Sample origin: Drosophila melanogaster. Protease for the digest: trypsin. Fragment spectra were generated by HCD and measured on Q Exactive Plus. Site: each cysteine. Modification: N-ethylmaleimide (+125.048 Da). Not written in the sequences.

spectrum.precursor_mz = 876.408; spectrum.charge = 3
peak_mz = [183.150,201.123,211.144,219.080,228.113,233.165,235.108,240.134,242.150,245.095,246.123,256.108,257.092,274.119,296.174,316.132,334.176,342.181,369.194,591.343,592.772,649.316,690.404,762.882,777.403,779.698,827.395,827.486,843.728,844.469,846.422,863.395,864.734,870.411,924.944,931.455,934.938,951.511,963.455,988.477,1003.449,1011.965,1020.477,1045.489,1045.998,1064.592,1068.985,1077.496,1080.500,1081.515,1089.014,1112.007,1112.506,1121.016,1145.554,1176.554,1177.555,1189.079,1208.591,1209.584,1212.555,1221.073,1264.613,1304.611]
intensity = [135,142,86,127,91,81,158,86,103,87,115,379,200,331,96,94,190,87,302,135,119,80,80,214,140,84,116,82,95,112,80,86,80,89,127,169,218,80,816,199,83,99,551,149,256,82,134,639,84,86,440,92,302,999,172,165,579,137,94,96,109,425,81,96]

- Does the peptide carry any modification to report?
  Yes. On the peptide: oxidation on M19.

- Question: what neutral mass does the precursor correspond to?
  2626.202 Da; that is (m/z − 1.00728) times 3.

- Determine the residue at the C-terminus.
  R, that is, arginine.

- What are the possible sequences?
  WSLSNNGNTENLLYEDADM[Oxidation]LRR, 99%

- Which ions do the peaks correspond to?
  591.343 is y4; 296.174 is y4(2+); 777.403 is y6 +AD; 592.772 is y9(2+) +YED; 649.316 is y10(2+) +L; 762.882 is y12(2+) +NL; 827.395 is y13(2+) +E; 934.938 is y15(2+) +NT; 963.455 is y16(2+) +G; 1020.477 is y17(2+) +N; 1077.496 is y18(2+) +N; 1121.016 is y19(2+) +S; 1177.555 is y20(2+) +L; 1221.073 is y21(2+) +S; 274.119 is b2 +WS; 931.455 is y16-64(2+); 988.477 is y17-64(2+); 1011.965 is y17-17(2+); 1068.985 is y18-17(2+); 1089.014 is y19-64(2+); 1112.007 is y19-18(2+); 1112.506 is y19-17(2+); 1145.554 is y20-64(2+); 1189.079 is y21-64(2+); 1212.555 is y21-17(2+); 256.108 is b2-18; 369.194 is b3-18; 246.123 is a2; 870.411 is p-18(3+); 201.123 is int SL